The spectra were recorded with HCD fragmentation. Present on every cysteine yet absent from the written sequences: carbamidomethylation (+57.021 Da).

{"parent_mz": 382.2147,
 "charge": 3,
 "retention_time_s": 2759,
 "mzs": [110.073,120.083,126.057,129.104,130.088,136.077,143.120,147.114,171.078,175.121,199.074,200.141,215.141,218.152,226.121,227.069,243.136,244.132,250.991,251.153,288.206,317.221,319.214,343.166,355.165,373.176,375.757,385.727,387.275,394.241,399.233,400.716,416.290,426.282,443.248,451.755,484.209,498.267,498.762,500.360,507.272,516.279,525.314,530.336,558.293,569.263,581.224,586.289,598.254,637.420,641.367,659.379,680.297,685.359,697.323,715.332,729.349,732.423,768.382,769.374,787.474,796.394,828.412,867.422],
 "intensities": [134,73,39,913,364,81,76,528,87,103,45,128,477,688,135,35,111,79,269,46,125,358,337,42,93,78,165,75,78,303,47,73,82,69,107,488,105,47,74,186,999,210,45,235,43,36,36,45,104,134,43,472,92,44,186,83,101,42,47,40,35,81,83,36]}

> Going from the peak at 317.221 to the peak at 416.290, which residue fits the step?
The gap equals 99.069 and corresponds to valine (V), which has a residue mass of 99.068.

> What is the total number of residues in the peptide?
The peptide has 10 residues.

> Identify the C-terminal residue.
K, that is, lysine.

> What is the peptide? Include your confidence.
#1 LEDKENVVAK | secure, 99%

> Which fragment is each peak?
y1-18 129.10; y1-17 130.09; y1 147.11; y2-18 200.14; a2 215.14; y2 218.15; b2 243.14; DK internal 244.13; y3 317.22; ENV internal 343.17; EDK-18 internal 355.17; EDK internal 373.18; y7-17^2+ 385.73; y7^2+ 394.24; y4 416.29; y8^2+ 451.76; y9-18^2+ 507.27; y9^2+ 516.28; y5 530.34; y6-18 641.37; y6 659.38; b6 729.35; y7 787.47; b7 828.41

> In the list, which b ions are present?
b2, b6 and b7.